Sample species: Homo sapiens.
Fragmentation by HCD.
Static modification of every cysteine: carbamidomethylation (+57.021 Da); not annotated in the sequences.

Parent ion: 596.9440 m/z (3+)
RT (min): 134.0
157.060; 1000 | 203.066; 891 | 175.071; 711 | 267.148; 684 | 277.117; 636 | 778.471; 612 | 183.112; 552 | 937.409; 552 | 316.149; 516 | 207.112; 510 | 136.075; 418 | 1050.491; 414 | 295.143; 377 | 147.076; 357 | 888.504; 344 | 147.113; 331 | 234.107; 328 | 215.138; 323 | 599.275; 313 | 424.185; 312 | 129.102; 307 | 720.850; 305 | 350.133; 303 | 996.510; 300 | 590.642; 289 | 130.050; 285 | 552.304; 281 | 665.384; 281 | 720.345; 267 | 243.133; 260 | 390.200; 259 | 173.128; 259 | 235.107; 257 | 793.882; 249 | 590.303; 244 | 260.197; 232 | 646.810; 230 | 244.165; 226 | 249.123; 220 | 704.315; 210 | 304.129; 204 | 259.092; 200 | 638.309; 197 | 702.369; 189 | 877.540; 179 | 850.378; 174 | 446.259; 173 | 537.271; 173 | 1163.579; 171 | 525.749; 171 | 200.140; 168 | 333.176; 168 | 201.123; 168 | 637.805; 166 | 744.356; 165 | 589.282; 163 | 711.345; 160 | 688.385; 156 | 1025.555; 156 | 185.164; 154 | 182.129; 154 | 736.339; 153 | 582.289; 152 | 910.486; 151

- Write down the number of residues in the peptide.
  15 residues long.

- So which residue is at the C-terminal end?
  Glutamine (Q)

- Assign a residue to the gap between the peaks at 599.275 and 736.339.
  The spacing of 137.064 matches histidine (H), whose residue mass is 137.059.

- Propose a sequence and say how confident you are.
  SDFFELLSNHHLDSQ
Match confidence: confident

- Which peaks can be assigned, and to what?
  203.07: b2+ | 175.07: a2+ | 937.41: y8+ | 316.15: LDS internal | 1050.49: y9+ | 147.08: y1+ | 234.11: y2+ | 599.28: y5+ | 424.19: FFE internal | 720.85: b12++ | 350.13: b3+ | 130.05: y1-NH3+ | 720.35: y12++ | 390.20: FEL internal | 793.88: y13++ | 646.81: y11++ | 638.31: y11-H2O++ 13C | 850.38: y7+ | 537.27: FFEL internal | 1163.58: y10+ | 525.75: y9++ | 637.81: y11-H2O++ | 711.35: y12-H2O++ | 736.34: y6+ | 582.29: y10++

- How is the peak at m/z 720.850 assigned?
  m/z: 720.850 | Ion: b12++ | Description: the first 12 residues (SDFFELLSNHHL), charge 2+

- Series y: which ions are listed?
  y1, y2, y5, y6, y7, y8, y9, y10, y11, y12 and y13.

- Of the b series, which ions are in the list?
  b2, b3 and b12.